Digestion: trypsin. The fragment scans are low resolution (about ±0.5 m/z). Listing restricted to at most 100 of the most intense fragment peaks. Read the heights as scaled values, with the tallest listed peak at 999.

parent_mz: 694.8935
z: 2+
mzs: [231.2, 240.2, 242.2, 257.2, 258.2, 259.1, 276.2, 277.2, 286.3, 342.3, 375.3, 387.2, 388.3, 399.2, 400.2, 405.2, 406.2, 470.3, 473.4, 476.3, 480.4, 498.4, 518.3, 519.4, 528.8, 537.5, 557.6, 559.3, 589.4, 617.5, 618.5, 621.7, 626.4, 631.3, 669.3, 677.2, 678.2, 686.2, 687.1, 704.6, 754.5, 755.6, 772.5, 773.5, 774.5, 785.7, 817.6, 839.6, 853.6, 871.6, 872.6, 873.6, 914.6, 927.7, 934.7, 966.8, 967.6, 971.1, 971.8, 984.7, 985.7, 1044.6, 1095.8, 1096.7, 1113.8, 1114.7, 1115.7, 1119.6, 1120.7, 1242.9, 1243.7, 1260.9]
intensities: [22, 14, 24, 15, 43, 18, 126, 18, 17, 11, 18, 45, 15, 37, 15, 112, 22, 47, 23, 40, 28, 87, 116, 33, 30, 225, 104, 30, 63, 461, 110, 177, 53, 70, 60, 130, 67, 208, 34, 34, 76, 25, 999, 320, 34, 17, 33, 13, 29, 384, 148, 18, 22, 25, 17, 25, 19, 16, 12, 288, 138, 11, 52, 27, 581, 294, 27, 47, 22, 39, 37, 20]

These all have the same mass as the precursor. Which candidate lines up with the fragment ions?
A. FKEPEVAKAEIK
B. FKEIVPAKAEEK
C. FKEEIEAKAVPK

B fits best. b and y ions with a match: 8 for A, 13 for B and 8 for C.

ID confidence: 99%
Interpreted peaks: 476.3 [y(4)+]; 772.5 [y(7)+]; 871.6 [y(8)+]; 621.7 [y(11)++]; 518.3 [b(4)+]; 617.5 [b(5)+]; 1242.9 [b(11)+]; 754.5 [y(7)-H2O+]; 853.6 [y(8)-H2O+]; 589.4 [a(5)+]; 276.2 [y(2)+ or b(2)+]; 405.2 [y(3)+ or b(3)+]; 557.6 [y(10)++ or b(10)++]; 984.7 [y(9)+ or b(9)+]; 1113.8 [y(10)+ or b(10)+]; 686.2 [prec-H2O++]; 519.4 [b(4)+ M+1]; 618.5 [b(5)+ M+1]; 773.5 [y(7)+ M+1]; 872.6 [y(8)+ M+1]; 1243.7 [b(11)+ M+1]